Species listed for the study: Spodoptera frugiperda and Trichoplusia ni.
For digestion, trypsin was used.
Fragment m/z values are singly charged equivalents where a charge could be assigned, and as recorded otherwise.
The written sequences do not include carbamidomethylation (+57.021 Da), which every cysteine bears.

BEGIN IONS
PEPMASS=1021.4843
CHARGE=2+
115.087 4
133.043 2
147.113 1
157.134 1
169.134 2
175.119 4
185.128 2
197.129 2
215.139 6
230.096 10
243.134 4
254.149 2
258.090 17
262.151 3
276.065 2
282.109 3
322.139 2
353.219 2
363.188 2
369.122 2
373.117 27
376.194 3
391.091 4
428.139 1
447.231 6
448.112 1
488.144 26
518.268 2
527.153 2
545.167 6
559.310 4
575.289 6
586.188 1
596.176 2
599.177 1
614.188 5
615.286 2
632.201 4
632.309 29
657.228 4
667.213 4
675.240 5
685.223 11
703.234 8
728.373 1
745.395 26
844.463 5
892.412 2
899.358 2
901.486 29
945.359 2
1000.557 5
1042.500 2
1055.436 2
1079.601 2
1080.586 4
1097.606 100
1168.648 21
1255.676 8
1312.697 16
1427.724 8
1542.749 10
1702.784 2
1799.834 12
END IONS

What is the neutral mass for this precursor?
The m/z less the proton mass (1.00728), all multiplied by 2, is 2040.954 Da.

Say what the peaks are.
133.043 immonium C(cam) | 169.134 internal-PV-CO | 175.119 y(1) | 197.129 internal-PV | 215.139 a(2) | 230.096 internal-PC-CO | 243.134 b(2) | 254.149 internal-PVG | 258.090 internal-PC | 262.151 y(2) | 276.065 internal-CD | 353.219 internal-PVGV | 373.117 internal-PCD | 376.194 y(3) | 391.091 internal-CDD | 447.231 y(4) | 448.112 internal-CDDG | 488.144 internal-PCDD | 518.268 y(5) | 545.167 internal-PCDDG | 575.289 y(6) | 615.286 y(7)-NH3 | 632.201 internal-PCDDGS | 632.309 y(7) | 728.373 y(8)-NH3 | 745.395 y(8) | 844.463 y(9) | 901.486 y(10) | 945.359 b(9) | 1000.557 y(11) | 1079.601 y(12)-H2O | 1080.586 y(12)-NH3 | 1097.606 y(12) | 1168.648 y(13) | 1255.676 y(14) | 1312.697 y(15) | 1427.724 y(16) | 1542.749 y(17) | 1702.784 y(18) | 1799.834 y(19)

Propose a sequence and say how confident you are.
LEPCDDGSAPVGVIGGAANSR (near certain)

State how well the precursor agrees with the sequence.
A theoretical m/z of 1021.4840 puts the error at +0.3 ppm.

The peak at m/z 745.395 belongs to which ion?
What appears at m/z 745.395 is y(8), namely the last 8 residues (IGGAANSR), charge 1+.